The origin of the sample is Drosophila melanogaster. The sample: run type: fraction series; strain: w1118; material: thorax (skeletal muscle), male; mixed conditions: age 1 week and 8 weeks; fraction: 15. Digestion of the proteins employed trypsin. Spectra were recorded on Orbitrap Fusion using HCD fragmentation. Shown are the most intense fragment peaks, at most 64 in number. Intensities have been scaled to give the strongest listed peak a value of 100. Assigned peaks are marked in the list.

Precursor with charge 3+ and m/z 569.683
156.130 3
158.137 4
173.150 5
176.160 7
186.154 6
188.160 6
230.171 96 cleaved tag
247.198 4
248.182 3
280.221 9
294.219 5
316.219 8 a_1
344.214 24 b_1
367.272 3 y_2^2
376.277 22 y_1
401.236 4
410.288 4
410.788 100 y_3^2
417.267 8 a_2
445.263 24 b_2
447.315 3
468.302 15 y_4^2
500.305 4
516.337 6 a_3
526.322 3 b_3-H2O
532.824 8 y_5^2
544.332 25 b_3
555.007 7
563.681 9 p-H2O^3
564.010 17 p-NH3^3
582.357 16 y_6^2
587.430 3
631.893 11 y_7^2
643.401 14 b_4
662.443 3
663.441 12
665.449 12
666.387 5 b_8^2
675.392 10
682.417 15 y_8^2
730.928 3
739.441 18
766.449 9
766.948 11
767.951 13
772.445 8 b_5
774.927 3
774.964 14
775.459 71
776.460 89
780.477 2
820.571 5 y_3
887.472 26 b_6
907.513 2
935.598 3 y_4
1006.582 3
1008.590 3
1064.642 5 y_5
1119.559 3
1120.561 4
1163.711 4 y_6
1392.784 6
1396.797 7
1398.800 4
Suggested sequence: (+229.16)-NTVVEDSK(+229.16)K(+229.16)
Match confidence: 99%
Calculated mass: 1706.0183 Da
Explained intensity: 56%
Cleavages seen: 8 of 8
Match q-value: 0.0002
Protein match: Isoform C of 14-3-3 protein zeta (14-3-3zeta, P29310-3)
Residues: 142-150
Neutral mass: 1706.027 Da